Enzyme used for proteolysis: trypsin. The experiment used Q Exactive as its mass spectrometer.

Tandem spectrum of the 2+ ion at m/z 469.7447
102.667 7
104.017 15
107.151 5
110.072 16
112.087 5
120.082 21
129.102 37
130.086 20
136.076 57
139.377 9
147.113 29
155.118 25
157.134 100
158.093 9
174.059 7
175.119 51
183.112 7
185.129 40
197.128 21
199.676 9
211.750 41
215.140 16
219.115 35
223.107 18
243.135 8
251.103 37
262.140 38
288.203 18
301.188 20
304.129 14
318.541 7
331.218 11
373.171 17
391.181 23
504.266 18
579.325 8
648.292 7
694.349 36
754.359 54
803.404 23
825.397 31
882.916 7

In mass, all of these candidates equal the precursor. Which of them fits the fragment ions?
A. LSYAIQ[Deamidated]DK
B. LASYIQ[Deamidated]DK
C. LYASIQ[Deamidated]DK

B fits best.

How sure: 0.99
Peaks accounted for: y(1) at 147.113, y(2) at 262.140, y(3) at 391.181, y(4) at 504.266, y(6) at 754.359, y(7) at 825.397, b(2) at 185.129, y(1)-H2O at 129.102, y(1)-NH3 at 130.086, y(3)-H2O at 373.171, a(2) at 157.134, int(IQ[Deamidated]-CO) at 215.140, int(SY-CO) at 223.107, int(IQ[Deamidated]) at 243.135, int(SY) at 251.103, immonium Y at 136.076